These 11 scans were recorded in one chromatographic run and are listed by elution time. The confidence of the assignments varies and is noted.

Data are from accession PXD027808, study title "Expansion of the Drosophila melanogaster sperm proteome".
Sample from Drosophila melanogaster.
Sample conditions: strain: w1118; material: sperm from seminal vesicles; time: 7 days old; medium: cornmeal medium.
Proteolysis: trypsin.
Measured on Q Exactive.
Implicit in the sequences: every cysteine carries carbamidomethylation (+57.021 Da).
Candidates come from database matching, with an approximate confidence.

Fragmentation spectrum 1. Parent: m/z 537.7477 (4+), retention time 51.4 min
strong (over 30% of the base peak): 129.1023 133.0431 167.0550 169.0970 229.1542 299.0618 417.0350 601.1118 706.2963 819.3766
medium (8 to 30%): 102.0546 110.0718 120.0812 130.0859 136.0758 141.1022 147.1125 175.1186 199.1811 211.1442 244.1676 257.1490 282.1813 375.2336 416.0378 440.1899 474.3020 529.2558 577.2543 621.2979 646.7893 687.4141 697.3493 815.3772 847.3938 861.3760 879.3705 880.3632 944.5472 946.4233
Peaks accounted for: [(169.0970, "b2"), (133.0431, "immonium C(cam)"), (141.1022, "a2"), (697.3493, "b7"), (946.4233, "y7-CH4SO"), (136.0758, "immonium Y"), (102.0546, "immonium E"), (879.3705, "y6"), (815.3772, "y6-CH4SO"), (440.1899, "y6^2"), (175.1186, "y1"), (861.3760, "y6-H2O"), (110.0718, "immonium H")]
Putative peptide: APKPSSECPALMYM(ox)QHER
P(correct): 60%
Other candidates: anything else - 40%

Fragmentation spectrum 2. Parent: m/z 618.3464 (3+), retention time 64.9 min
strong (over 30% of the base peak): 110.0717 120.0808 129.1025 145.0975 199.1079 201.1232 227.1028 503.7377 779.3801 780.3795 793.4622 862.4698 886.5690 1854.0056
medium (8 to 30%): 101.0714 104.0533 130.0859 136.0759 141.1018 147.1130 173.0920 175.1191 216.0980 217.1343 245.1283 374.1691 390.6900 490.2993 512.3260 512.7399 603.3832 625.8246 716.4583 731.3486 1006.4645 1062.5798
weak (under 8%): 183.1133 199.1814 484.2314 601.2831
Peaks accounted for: [(199.1079, "b2-NH3"), (503.7377, "b10-H2O^2"), (110.0717, "immonium H"), (886.5690, "y8"), (1006.4645, "b10-H2O"), (175.1191, "y1"), (512.7399, "b10^2"), (716.4583, "y6"), (625.8246, "b12^2"), (512.3260, "y9^2"), (101.0714, "immonium Q"), (603.3832, "y5"), (490.2993, "y4"), (484.2314, "b9^2")]
Putative peptide: KSQAQSEAHGIILTTLR
P(correct): 90%

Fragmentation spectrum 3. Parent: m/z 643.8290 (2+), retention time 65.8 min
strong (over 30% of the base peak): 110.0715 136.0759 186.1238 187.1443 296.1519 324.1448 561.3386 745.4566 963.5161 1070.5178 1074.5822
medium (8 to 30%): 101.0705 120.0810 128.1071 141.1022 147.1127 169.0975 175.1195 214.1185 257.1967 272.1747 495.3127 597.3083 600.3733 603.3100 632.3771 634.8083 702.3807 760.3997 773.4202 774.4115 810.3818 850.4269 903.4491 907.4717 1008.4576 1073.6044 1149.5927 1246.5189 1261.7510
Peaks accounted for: [(110.0715, "immonium H"), (324.1448, "b2"), (963.5161, "y8"), (296.1519, "a2"), (1149.5927, "y9"), (147.1127, "y1"), (850.4269, "y7"), (101.0705, "immonium Q")]
Putative peptide: HWIELMQTTK
P(correct): 99%

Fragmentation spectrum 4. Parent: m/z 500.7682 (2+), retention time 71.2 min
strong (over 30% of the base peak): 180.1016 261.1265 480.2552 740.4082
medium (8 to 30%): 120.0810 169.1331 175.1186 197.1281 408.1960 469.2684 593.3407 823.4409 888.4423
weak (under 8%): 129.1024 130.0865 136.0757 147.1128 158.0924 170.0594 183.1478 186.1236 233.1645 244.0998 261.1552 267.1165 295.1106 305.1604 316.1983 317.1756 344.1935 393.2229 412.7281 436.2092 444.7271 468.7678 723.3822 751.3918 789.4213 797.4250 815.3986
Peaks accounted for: [(740.4082, "y6"), (480.2552, "y4"), (261.1265, "b2"), (593.3407, "y5"), (823.4409, "y7-CH4SO"), (197.1281, "b2-CH4SO"), (120.0810, "immonium F"), (408.1960, "b3"), (175.1186, "y1"), (305.1604, "y2-NH3"), (267.1165, "internal M(ox)F-CO"), (468.7678, "precursor-CH4SO^2"), (393.2229, "y3"), (344.1935, "b3-CH4SO"), (723.3822, "y6-NH3"), (295.1106, "internal M(ox)F"), (158.0924, "y1-NH3")]
Putative peptide: LM(ox)FISAFR
P(correct): 99%

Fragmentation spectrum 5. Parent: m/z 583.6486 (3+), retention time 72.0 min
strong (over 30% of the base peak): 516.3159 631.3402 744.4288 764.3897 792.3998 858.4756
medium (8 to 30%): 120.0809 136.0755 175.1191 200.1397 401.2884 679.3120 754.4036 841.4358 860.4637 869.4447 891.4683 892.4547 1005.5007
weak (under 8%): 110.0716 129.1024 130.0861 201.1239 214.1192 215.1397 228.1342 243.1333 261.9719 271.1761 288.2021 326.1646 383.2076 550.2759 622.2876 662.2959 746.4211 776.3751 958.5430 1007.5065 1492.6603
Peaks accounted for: [(631.3402, "y5"), (858.4756, "y7"), (792.3998, "b7"), (516.3159, "y4"), (744.4288, "y6"), (401.2884, "y3"), (175.1191, "y1"), (1005.5007, "b9"), (679.3120, "b6"), (200.1397, "internal NI-CO"), (841.4358, "y7-NH3"), (891.4683, "b8"), (110.0716, "immonium H"), (288.2021, "y2"), (215.1397, "a2"), (214.1192, "internal VN"), (662.2959, "b6-NH3"), (271.1761, "y2-NH3"), (622.2876, "b5"), (243.1333, "b2"), (228.1342, "internal NI")]
Putative peptide: IENHQGLVNIDDIIR
P(correct): 99%

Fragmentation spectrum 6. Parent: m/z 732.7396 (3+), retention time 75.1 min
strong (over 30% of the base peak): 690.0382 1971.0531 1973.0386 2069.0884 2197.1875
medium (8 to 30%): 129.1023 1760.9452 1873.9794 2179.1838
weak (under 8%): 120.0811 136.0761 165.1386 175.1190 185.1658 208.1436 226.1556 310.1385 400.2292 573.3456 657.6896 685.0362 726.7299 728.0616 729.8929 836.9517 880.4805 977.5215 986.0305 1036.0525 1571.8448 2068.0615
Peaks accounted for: [(1971.0531, "y17"), (690.0382, "y18^3"), (1873.9794, "y16"), (657.6896, "y17^3"), (880.4805, "y15^2"), (226.1556, "b2"), (726.7299, "precursor-H2O^3"), (986.0305, "y17^2"), (175.1190, "y1"), (1571.8448, "y13"), (573.3456, "y4"), (729.8929, "y12^2"), (977.5215, "y17-NH3^2"), (836.9517, "y14^2"), (208.1436, "b2-H2O")]
Putative peptide: KPPNSTISQVLTIEDELRR
P(correct): 90%

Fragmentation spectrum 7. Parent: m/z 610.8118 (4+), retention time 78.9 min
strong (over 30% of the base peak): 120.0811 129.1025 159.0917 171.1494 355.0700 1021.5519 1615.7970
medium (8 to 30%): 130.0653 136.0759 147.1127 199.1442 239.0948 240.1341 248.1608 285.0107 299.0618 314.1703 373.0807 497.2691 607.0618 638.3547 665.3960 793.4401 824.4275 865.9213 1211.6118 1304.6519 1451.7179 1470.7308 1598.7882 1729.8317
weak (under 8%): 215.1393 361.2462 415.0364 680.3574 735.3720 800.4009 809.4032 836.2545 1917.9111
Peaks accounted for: [(120.0811, "immonium F"), (159.0917, "immonium W"), (129.1025, "y1-H2O"), (1598.7882, "b13-H2O"), (824.4275, "y6"), (1451.7179, "b12-H2O"), (1729.8317, "y13"), (136.0759, "immonium Y"), (248.1608, "y2"), (638.3547, "y5"), (1304.6519, "b11-H2O"), (497.2691, "b4-H2O"), (147.1127, "y1"), (240.1341, "b2-H2O"), (809.4032, "b7-NH3"), (800.4009, "b13-NH3^2"), (361.2462, "y3"), (735.3720, "b12^2"), (215.1393, "internal LT")]
Putative peptide: EKKEPVDNRPEFFWNYLTK
P(correct): 90%

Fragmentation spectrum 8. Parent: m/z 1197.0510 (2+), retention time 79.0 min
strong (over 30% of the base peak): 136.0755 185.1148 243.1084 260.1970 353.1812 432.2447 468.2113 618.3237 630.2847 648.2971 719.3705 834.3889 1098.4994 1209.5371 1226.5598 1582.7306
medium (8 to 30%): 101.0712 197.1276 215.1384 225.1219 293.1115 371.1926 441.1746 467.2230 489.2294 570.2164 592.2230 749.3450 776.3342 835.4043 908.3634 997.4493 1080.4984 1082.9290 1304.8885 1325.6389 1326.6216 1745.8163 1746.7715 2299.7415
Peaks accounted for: [(1098.4994, "y9"), (630.2847, "b5-H2O"), (432.2447, "y4"), (468.2113, "b4-NH3"), (353.1812, "b3-H2O"), (1226.5598, "y10"), (719.3705, "y6"), (648.2971, "b5"), (834.3889, "y7"), (243.1084, "internal QN"), (1209.5371, "y10-NH3"), (260.1970, "y2"), (618.3237, "y5"), (1582.7306, "y13"), (136.0755, "immonium Y"), (467.2230, "b4-H2O"), (997.4493, "y8"), (1745.8163, "y14"), (1325.6389, "y11"), (101.0712, "immonium Q"), (293.1115, "internal YE"), (441.1746, "internal NYY"), (215.1384, "a2"), (371.1926, "b3"), (570.2164, "internal NYYE"), (225.1219, "b2-H2O"), (1080.4984, "y9-H2O")]
Putative peptide: ELQNYYEQVQTYDTWGDIK
P(correct): 99%

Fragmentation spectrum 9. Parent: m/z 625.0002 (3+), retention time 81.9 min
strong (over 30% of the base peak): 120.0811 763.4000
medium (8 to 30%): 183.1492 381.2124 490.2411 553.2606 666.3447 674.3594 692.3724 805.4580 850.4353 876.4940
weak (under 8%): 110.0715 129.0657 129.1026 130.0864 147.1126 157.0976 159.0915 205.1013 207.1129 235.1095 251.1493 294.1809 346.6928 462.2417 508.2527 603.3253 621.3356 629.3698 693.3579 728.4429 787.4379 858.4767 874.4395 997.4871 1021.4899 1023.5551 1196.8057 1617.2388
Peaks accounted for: [(763.4000, "y7"), (120.0811, "immonium F"), (876.4940, "b8"), (553.2606, "y5"), (666.3447, "y6"), (850.4353, "y8"), (692.3724, "b6"), (805.4580, "b7"), (381.2124, "y3"), (490.2411, "b4-H2O"), (674.3594, "b6-H2O"), (508.2527, "b4"), (858.4767, "b8-H2O"), (147.1126, "y1"), (110.0715, "immonium H"), (997.4871, "y9"), (621.3356, "b5"), (787.4379, "b7-H2O"), (130.0864, "y1-NH3"), (207.1129, "internal FS-CO"), (129.1026, "y1-H2O"), (294.1809, "y2"), (603.3253, "b5-H2O"), (346.6928, "b6^2"), (251.1493, "internal LH"), (235.1095, "internal FS"), (1023.5551, "b9")]
Putative peptide: EQLHIALAFSPIGDSFK
P(correct): 99%

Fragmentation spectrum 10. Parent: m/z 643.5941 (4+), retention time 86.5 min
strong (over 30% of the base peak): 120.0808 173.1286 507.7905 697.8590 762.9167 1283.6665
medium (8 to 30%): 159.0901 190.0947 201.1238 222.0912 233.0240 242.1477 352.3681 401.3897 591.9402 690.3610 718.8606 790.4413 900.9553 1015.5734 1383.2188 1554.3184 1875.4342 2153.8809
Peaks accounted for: [(1283.6665, "y11"), (120.0808, "immonium F"), (762.9167, "y13^2"), (173.1286, "a2"), (697.8590, "y12-NH3^2"), (507.7905, "y8^2"), (201.1238, "b2"), (690.3610, "y5"), (900.9553, "y15^2"), (242.1477, "internal LQ")]
Putative peptide: SLAESAVLFELQGPDPVKIELCR
P(correct): 90%

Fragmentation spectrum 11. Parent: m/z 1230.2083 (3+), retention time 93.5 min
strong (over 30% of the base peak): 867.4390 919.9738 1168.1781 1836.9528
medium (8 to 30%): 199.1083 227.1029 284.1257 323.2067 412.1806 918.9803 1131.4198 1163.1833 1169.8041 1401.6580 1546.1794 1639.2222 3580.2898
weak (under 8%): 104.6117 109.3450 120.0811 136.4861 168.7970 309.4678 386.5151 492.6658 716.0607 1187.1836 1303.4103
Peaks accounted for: [(1836.9528, "y15"), (867.4390, "y7"), (227.1029, "internal PE"), (918.9803, "y15^2"), (1401.6580, "y11"), (284.1257, "b3"), (199.1083, "internal PE-CO"), (412.1806, "internal PEGQ"), (1546.1794, "y25^2"), (323.2067, "internal PPK"), (120.0811, "immonium F")]
Putative peptide: DAPEGQEEEDEEMSFEPPKIYEEIPSFDFVR
P(correct): 60%
Other candidates: anything else - 40%